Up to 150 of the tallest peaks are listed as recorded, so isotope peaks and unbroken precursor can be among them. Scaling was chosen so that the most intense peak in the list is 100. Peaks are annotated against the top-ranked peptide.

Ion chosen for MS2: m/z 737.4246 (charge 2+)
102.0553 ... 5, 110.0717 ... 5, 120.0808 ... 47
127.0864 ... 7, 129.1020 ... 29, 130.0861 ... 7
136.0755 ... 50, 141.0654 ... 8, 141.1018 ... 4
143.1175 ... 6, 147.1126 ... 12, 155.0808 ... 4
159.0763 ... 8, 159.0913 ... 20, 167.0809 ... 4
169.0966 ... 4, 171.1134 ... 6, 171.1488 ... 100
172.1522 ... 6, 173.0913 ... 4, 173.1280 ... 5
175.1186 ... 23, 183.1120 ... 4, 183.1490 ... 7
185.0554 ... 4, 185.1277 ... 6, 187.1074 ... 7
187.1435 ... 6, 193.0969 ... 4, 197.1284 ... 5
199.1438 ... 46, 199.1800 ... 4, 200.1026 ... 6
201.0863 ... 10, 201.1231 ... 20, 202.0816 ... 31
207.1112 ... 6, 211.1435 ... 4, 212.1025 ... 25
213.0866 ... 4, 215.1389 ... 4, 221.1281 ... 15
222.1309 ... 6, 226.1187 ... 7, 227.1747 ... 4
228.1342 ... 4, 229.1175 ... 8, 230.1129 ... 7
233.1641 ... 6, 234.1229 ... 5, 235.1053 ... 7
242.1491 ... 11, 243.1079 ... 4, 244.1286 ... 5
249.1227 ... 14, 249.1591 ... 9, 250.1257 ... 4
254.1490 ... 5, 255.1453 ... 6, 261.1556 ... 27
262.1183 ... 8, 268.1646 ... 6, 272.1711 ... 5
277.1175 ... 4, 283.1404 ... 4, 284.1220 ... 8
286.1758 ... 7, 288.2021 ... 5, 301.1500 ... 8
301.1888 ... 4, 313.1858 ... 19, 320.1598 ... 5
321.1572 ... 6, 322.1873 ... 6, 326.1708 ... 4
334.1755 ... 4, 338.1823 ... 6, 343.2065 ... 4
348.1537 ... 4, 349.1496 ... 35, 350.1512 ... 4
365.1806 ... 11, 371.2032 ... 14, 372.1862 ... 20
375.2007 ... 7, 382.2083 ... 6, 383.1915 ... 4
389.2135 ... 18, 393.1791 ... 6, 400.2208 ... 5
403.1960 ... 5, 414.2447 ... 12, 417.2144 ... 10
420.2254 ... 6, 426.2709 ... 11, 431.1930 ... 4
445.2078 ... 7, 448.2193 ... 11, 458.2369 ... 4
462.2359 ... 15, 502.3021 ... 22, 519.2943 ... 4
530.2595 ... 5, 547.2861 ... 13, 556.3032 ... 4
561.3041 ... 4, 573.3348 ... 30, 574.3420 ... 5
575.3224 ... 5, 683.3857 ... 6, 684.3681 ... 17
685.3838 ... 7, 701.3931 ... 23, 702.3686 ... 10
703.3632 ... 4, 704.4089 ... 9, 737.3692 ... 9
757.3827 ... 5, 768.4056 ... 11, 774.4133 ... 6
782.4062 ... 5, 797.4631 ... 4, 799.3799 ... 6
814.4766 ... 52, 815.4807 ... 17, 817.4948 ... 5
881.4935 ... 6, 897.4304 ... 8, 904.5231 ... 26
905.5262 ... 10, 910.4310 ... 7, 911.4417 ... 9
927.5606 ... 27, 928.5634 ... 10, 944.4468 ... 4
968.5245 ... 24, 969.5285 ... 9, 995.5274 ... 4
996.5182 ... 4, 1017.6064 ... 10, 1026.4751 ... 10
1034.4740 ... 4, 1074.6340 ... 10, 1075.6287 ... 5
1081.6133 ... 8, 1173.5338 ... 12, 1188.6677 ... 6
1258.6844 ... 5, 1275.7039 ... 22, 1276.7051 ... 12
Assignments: {"171.1488": "a2", "814.4766": "y7", "120.0808": "imm. F", "199.1438": "b2", "349.1496": "internal-SNF", "573.3348": "y5", "129.1020": "y1-H2O", "927.5606": "y8", "261.1556": "y2", "701.3931": "y6", "502.3021": "y4", "1275.7039": "y11", "372.1862": "y3-NH3", "313.1858": "internal-IQA", "389.2135": "y3", "684.3681": "y6-NH3", "815.4807": "y7 13C", "462.2359": "internal-SNFI", "371.2032": "y3-H2O", "547.2861": "b5", "1276.7051": "y11 13C", "147.1126": "y1", "426.2709": "internal-IIQA", "448.2193": "internal-VSNF", "1074.6340": "y9", "928.5634": "y8 13C", "301.1500": "internal-VSN", "130.0861": "y1-NH3", "375.2007": "internal-NFI", "286.1758": "b3", "268.1646": "b3-H2O", "382.2083": "b4-H2O", "1188.6677": "y10", "172.1522": "a2 13C", "1075.6287": "y9 13C", "244.1286": "y2-NH3", "574.3420": "y5 13C", "1258.6844": "y11-NH3", "530.2595": "b5-NH3", "400.2208": "b4", "519.2943": "a5", "383.1915": "b4-NH3", "556.3032": "y5-NH3", "283.1404": "internal-VSN-H2O", "350.1512": "internal-SNF 13C"}
Call: VVSNFIIQALQNK
Match confidence: 99%
Elemental formula: C67H112N18O19; Mass error: -0.3 ppm; Share of listed intensity explained: 48%; Bond coverage: 11 of 12; Measured neutral mass: 1472.835 Da
Probably mixed in: GTAYISIAM[Oxidation]YVIR/2 at m/z 737.39, with b2 159.0763, y1 175.1186, b3 230.1129, y2 288.2021, b4 393.1791, y6 768.4056, y7 881.4935, y8 968.5245, y9 1081.6133

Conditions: The biological source of the sample is Phaeodactylum tricornutum. Recorded for this sample: material: cells. Digestion protease: trypsin. The instrument was Q Exactive Plus.